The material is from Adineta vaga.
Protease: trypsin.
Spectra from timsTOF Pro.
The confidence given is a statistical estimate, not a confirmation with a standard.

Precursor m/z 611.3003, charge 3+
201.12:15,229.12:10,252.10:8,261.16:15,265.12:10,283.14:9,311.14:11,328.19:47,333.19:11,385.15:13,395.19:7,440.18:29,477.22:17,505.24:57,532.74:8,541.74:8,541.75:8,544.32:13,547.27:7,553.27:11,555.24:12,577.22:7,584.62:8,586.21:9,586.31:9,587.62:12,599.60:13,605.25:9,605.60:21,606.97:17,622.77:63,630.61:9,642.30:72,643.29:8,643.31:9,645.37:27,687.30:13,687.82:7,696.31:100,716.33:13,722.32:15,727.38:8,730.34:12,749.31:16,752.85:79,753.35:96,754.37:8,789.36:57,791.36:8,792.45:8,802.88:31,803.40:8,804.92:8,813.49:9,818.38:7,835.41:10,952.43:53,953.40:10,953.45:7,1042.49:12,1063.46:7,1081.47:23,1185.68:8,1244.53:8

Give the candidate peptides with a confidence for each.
{"DLVLFYEYFHGDTGR": 0.90}

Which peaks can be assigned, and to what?
201.12 (a_2), 229.12 (b_2), 261.16 (internal LF), 283.14 (internal FY-CO), 311.14 (internal FY), 328.19 (b_3), 333.19 (y_3), 395.19 (y_7++), 440.18 (internal FYE), 505.24 (y_5), 553.27 (internal LFYE), 622.77 (y_10++), 642.30 (y_6), 687.30 (y_11-H2O++), 696.31 (y_11++), 752.85 (y_12++), 753.35 (y_12++ isotope), 789.36 (y_7), 952.43 (y_8), 1063.46 (y_9-H2O), 1081.47 (y_9), 1244.53 (y_10)

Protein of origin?
Mannosylglycerate hydrolase MGH1-like glycoside hydrolase domain-containing protein (EDS130_LOCUS7442, A0A813WPD2, Adineta ricciae), residues 866 to 880; number of other genes with the same peptide: 2.